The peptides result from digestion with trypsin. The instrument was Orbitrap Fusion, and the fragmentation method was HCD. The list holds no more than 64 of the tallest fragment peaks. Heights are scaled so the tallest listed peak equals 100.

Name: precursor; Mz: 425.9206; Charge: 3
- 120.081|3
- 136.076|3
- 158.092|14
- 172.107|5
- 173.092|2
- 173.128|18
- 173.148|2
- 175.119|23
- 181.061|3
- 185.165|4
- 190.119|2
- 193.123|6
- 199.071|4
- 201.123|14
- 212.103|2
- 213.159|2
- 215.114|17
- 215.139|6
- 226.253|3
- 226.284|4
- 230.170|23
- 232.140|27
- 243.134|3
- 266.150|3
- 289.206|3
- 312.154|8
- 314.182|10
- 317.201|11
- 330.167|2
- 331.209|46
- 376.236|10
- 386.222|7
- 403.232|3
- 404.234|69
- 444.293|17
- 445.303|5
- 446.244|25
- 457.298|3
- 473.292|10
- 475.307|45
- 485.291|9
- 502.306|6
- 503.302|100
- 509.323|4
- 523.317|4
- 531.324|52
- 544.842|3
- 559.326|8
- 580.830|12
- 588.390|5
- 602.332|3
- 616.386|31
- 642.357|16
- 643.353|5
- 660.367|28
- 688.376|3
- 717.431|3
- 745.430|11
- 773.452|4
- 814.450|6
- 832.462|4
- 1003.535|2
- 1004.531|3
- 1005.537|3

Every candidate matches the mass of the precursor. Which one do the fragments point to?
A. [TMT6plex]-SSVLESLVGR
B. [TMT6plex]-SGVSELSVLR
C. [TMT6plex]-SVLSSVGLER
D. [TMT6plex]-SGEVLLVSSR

Candidate A: [TMT6plex]-SSVLESLVGR.

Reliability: 99%
Annotation: [(158.092, "y1-NH3"), (173.128, "int. SL-CO"), (175.119, "y1"), (185.165, "int. VL-CO"), (201.123, "int. SL"), (213.159, "int. VL"), (215.114, "y2-NH3"), (215.139, "int. LE-CO"), (230.170, "cleaved tag"), (232.140, "y2"), (243.134, "int. LE"), (289.206, "a1"), (312.154, "int. LES-H2O"), (314.182, "y3-NH3"), (317.201, "b1"), (330.167, "int. LES"), (331.209, "y3"), (376.236, "a2"), (386.222, "b2-H2O"), (404.234, "b2"), (444.293, "y4"), (475.307, "a3"), (485.291, "b3-H2O"), (503.302, "b3"), (531.324, "y5"), (588.390, "a4"), (616.386, "b4"), (642.357, "y6-H2O"), (660.367, "y6"), (717.431, "a5"), (745.430, "b5"), (773.452, "y7"), (814.450, "b6-H2O"), (832.462, "b6")]